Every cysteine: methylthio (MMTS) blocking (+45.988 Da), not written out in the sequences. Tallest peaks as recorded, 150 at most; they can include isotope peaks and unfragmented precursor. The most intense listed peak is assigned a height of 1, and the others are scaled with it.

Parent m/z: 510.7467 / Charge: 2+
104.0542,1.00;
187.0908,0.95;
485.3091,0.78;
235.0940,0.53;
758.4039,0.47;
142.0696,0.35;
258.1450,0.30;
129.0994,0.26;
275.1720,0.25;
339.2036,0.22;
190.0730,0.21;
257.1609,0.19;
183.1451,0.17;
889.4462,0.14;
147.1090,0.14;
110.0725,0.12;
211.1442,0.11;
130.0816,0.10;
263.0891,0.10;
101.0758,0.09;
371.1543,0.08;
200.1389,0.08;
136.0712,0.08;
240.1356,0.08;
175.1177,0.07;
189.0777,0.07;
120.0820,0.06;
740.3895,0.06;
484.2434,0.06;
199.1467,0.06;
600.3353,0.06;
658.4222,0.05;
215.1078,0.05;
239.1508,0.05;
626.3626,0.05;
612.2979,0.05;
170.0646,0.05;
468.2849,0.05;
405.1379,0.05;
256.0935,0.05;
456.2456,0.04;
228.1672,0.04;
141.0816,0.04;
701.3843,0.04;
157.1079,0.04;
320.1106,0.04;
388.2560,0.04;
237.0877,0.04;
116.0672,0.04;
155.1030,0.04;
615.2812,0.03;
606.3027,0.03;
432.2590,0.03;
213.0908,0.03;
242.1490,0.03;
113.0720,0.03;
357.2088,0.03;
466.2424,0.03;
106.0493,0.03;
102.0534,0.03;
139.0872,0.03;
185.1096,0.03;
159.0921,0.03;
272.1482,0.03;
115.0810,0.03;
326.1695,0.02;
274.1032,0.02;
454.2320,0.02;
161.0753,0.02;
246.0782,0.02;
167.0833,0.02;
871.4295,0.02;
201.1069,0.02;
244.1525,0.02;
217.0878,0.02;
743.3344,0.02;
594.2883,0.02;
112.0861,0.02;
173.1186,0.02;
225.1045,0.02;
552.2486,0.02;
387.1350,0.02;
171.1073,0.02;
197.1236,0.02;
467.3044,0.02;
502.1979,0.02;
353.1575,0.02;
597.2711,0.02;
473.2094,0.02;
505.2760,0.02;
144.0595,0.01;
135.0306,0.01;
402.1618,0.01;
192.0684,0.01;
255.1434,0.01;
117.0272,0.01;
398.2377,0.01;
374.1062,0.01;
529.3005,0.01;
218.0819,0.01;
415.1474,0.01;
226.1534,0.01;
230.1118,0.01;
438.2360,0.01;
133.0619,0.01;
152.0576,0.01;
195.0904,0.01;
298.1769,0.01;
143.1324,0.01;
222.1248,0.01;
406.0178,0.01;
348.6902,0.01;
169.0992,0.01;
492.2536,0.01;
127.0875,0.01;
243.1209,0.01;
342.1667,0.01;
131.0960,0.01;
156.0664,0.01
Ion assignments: y2+ 275.17, y3+ 388.26, y4+ 485.31, y5+ 600.34, y6+ 701.38, y7+ 758.40, y8+ 889.45, b2+ 263.09, b3+ 320.11, y2-H2O+ 257.16, y2-NH3+ 258.15, y4-NH3+ 468.28, y7-H2O+ 740.39, y8-H2O+ 871.43, a2+ 235.09, int. PI 211.14, int. IQ 242.15, int. GTD-H2O 256.09, int. GTD 274.10, int. DPI 326.17, int. PIQ 339.20, int. GTDP 371.15, int. DPIQ 454.23, Imm-M 104.05
Proposed peptide: MMGTDPIQK
Certainty: secure, 99%
PTMs: none
Elemental formula: C42H73N11O14S2
Calculated mass: 1019.4780 Da
Error: +0.8 ppm
Intensity explained: 49%
Measured neutral mass: 1019.479 Da
Residues the ladder does not order: Q8-K9

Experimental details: The sample derives from Solanum tuberosum. Cleaved with trypsin. Spectra were acquired on Q Exactive.